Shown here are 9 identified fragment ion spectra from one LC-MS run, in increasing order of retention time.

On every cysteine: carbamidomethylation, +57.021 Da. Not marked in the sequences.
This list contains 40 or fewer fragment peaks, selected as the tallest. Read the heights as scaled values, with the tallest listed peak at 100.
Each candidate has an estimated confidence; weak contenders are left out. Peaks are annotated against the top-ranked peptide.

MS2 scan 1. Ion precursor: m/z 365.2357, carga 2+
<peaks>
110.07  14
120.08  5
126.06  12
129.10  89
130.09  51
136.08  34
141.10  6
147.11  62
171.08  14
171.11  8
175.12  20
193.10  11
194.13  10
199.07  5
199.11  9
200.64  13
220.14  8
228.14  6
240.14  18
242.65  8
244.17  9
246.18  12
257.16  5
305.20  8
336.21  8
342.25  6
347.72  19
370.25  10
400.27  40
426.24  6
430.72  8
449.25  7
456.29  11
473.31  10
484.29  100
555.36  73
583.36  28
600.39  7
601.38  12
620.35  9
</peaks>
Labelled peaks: [(129.10, "y1-H2O"), (130.09, "y1-NH3"), (147.11, "y1"), (240.14, "b3-NH3"), (242.65, "b5^2+"), (246.18, "y2"), (257.16, "b3"), (342.25, "a4"), (370.25, "b4"), (456.29, "a5"), (473.31, "y4"), (484.29, "b5"), (555.36, "a6"), (583.36, "b6"), (601.38, "y6")]
Proposed peptide: KAGLNVK - 0.95
Matched intensity: 62%
Bonds covered: 5 of 6
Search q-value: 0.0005

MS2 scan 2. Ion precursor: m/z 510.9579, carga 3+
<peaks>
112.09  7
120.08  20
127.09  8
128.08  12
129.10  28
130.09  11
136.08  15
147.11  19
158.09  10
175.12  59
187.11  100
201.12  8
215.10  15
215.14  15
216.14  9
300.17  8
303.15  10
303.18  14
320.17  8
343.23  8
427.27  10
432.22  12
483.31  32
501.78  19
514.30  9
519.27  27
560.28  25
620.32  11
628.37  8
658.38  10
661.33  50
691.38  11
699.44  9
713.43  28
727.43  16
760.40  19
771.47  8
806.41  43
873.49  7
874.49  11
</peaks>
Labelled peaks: [(112.09, "Imm-R-NH3"), (158.09, "y1-NH3"), (175.12, "y1"), (215.14, "a2"), (303.18, "y2"), (432.22, "y3"), (560.28, "y4"), (658.38, "b6"), (661.33, "y5"), (760.40, "y6"), (771.47, "b7"), (873.49, "y7")]
Proposed peptide: IESKTVIVTQEQR - 0.99
Matched intensity: 32%
Bonds covered: 7 of 12
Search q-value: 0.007

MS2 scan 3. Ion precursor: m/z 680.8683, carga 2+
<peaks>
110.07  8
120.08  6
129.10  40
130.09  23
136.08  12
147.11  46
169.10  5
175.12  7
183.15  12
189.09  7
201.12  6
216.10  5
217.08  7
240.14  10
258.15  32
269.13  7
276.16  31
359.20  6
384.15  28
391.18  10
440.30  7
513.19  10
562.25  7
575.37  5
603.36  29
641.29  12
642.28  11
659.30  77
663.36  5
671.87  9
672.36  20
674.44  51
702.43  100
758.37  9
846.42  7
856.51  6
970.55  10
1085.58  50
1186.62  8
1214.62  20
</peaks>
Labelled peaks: [(129.10, "y1-H2O"), (130.09, "y1-NH3"), (136.08, "Imm-Y"), (147.11, "y1"), (258.15, "y2-H2O"), (269.13, "PGN internal"), (276.16, "y2"), (384.15, "PGND internal"), (391.18, "y3"), (440.30, "b4"), (513.19, "PGNDE internal"), (562.25, "y5"), (575.37, "a5"), (603.36, "b5"), (641.29, "y6-H2O"), (642.28, "y6-NH3"), (659.30, "y6"), (671.87, "precursor-H2O^2+"), (672.36, "precursor-NH3^2+"), (674.44, "a6"), (702.43, "b6"), (758.37, "y7"), (856.51, "b8"), (970.55, "b9"), (1085.58, "b10"), (1186.62, "y11-H2O"), (1214.62, "b11")]
Proposed peptide: RAVLYVPGNDEK - 0.99
Matched intensity: 88%
Bonds covered: 8 of 11
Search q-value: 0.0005

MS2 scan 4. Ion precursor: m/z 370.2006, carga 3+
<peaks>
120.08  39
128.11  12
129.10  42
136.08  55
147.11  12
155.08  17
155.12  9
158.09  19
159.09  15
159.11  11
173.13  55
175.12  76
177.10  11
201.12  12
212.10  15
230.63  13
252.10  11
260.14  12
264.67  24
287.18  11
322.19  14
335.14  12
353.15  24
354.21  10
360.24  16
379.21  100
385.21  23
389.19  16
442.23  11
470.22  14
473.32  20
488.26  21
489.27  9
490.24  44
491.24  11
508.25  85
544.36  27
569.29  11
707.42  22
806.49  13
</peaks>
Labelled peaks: [(120.08, "Imm-F"), (158.09, "y1-NH3"), (175.12, "y1"), (260.14, "b2"), (322.19, "y2"), (379.21, "y3"), (389.19, "b3"), (488.26, "b4"), (490.24, "y4-H2O"), (508.25, "y4")]
Proposed peptide: MKEVLEGFR - 0.99
Matched intensity: 44%
Bonds covered: 7 of 8
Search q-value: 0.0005

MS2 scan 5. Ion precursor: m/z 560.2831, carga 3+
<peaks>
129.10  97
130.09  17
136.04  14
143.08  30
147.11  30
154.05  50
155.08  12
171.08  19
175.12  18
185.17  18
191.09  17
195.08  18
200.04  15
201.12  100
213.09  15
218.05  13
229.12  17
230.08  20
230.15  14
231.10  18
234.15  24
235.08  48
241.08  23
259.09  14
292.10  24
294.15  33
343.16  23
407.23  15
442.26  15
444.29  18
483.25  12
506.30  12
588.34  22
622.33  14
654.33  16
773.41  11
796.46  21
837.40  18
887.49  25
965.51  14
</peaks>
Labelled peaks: [(129.10, "y1-H2O"), (130.09, "y1-NH3"), (147.11, "y1"), (230.15, "y2-CH4SO"), (231.10, "a2"), (241.08, "b2-H2O"), (259.09, "b2"), (294.15, "y2"), (343.16, "IND internal"), (407.23, "y3"), (483.25, "y8^2+"), (506.30, "y4"), (622.33, "y11-CH4SO^2+"), (654.33, "y11^2+"), (837.40, "y7"), (965.51, "y8")]
Proposed peptide: EEINDIKDTDVIM(+15.99)K - 0.99
Matched intensity: 39%
Bonds covered: 8 of 13
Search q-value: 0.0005

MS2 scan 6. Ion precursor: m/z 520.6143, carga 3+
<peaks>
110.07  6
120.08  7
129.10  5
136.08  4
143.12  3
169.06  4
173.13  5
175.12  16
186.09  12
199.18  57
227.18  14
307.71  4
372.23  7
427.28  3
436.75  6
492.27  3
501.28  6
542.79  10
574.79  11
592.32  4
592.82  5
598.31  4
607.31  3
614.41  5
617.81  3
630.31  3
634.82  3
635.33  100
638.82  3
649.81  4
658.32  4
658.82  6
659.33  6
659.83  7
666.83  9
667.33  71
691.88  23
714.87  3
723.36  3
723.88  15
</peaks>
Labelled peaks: [(175.12, "y1"), (186.09, "GQ internal"), (199.18, "a2"), (227.18, "b2"), (307.71, "y5^2+"), (372.23, "y6^2+"), (427.28, "y3-NH3"), (436.75, "y7^2+"), (492.27, "y8-H2O^2+"), (501.28, "y8^2+"), (542.79, "y9-CH4SO^2+"), (574.79, "y9^2+"), (614.41, "y5"), (630.31, "y10-NH3^2+"), (635.33, "y11-CH4SO^2+"), (638.82, "y10^2+"), (658.82, "y11-NH3^2+"), (667.33, "y11^2+"), (691.88, "y12-CH4SO^2+"), (714.87, "y12-H2O^2+"), (723.88, "y12^2+")]
Proposed peptide: LLGQM(+15.99)EEEGILRR - 0.99
Matched intensity: 81%
Bonds covered: 9 of 12
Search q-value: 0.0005

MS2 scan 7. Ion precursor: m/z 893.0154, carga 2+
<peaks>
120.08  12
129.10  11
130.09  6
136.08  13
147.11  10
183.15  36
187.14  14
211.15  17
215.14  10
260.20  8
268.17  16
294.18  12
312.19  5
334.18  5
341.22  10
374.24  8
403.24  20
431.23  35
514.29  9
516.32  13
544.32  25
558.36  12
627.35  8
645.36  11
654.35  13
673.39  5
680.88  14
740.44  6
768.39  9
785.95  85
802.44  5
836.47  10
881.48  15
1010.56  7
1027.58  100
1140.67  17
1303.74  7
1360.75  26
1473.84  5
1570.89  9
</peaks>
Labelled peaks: [(129.10, "y1-H2O"), (130.09, "y1-NH3"), (136.08, "Imm-Y"), (147.11, "y1"), (183.15, "PI-CO internal"), (187.14, "a2"), (211.15, "PI internal"), (215.14, "b2"), (260.20, "y2"), (268.17, "PIG internal"), (294.18, "b3-H2O"), (312.19, "b3"), (334.18, "IGY internal"), (341.22, "LNL internal"), (374.24, "y3"), (431.23, "PIGY internal"), (514.29, "y9^2+"), (544.32, "PIGYI internal"), (558.36, "y5"), (627.35, "b6-H2O"), (645.36, "b6"), (654.35, "PKEDAL internal"), (673.39, "y6"), (680.88, "y12^2+"), (740.44, "b7-H2O"), (785.95, "y14^2+"), (802.44, "y7"), (836.47, "y15^2+"), (1010.56, "y9-NH3"), (1027.58, "y9"), (1140.67, "y10"), (1303.74, "y11"), (1360.75, "y12"), (1473.84, "y13"), (1570.89, "y14")]
Proposed peptide: LTPIGYIPKEDALNLK - 0.99
Matched intensity: 90%
Bonds covered: 13 of 15
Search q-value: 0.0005

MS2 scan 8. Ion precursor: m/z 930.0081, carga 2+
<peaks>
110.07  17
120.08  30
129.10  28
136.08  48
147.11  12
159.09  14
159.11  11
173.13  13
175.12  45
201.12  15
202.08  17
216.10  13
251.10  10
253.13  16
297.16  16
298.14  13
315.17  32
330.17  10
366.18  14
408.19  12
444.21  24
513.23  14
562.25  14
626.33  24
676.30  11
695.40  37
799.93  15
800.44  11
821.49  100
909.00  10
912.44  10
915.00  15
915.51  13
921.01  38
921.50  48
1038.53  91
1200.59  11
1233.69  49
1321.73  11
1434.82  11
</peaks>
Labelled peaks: [(129.10, "a2"), (136.08, "Imm-Y"), (173.13, "LS-CO internal"), (175.12, "y1"), (201.12, "LS internal"), (251.10, "SY internal"), (408.19, "y3-NH3"), (626.33, "b6"), (695.40, "y12^2+"), (821.49, "y7"), (921.01, "precursor-H2O^2+"), (921.50, "precursor-NH3^2+"), (1038.53, "b10"), (1233.69, "y11"), (1434.82, "b14")]
Proposed peptide: VGSPERPLSDLGLISYR - 0.90
Matched intensity: 60%
Bonds covered: 5 of 16
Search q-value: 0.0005

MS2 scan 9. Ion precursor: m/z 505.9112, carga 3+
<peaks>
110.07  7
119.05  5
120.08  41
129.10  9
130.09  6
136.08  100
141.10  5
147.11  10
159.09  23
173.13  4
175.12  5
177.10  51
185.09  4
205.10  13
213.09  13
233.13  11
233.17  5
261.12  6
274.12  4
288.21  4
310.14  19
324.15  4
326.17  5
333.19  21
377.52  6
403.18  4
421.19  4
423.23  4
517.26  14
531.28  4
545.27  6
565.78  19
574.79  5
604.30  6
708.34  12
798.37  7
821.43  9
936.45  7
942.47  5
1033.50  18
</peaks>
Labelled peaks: [(120.08, "Imm-F"), (129.10, "y1-H2O"), (130.09, "y1-NH3"), (136.08, "Imm-Y"), (147.11, "y1"), (159.09, "Imm-W"), (177.10, "a2"), (185.09, "PD-CO internal"), (205.10, "b2"), (213.09, "PD internal"), (233.13, "YP-CO internal"), (261.12, "YP internal"), (310.14, "PPD internal"), (326.17, "PDI internal"), (333.19, "y2"), (423.23, "PPDI internal"), (517.26, "y8-H2O^2+"), (545.27, "y4-H2O"), (565.78, "y9-H2O^2+"), (574.79, "y9^2+"), (708.34, "y5-H2O"), (821.43, "y6-H2O"), (936.45, "y7-H2O"), (1033.50, "y8-H2O")]
Proposed peptide: GFYPPDIYTEWK - 0.90
Matched intensity: 85%
Bonds covered: 4 of 11
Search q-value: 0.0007

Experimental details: The sample was taken from Homo sapiens. Digestion protease: trypsin. Spectra from Q Exactive, fragmentation method HCD.